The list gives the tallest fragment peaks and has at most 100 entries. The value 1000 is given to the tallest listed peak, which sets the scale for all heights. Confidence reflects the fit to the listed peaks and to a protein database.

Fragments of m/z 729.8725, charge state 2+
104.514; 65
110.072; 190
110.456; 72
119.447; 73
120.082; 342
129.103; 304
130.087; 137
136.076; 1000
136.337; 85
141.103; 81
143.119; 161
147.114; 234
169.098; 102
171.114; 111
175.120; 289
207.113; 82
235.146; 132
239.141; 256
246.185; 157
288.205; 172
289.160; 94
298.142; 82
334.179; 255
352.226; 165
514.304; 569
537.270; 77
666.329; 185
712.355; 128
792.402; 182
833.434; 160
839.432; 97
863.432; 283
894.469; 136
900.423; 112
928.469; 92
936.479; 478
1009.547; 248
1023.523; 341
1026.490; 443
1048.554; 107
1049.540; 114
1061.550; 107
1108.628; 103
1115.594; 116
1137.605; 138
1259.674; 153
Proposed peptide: GLYVYAYDPELR
Estimated confidence: 99%
Chemical formula: C69H99N15O20
Calculated mass: 1457.7191 Da
Mass error: +7.8 ppm
Backbone bonds with an ion: 8 of 11
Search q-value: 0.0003
Order taken from the database: G1-L2, Y7-D8, P9-E10
Peak labels:
  175.120 y1
  288.205 y2
  514.304 y4
  792.402 y6
  863.432 y7
  1026.490 y8
  171.114 b2
  334.179 b3
  143.119 a2
  136.076 Imm-Y

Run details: Taxonomy: Saccharomyces cerevisiae. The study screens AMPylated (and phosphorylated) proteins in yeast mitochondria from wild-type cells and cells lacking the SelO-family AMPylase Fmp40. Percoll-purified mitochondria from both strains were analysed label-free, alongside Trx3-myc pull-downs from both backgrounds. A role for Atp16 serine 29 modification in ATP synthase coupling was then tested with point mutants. Protein digestion was performed with trypsin. Fragmentation type: HCD.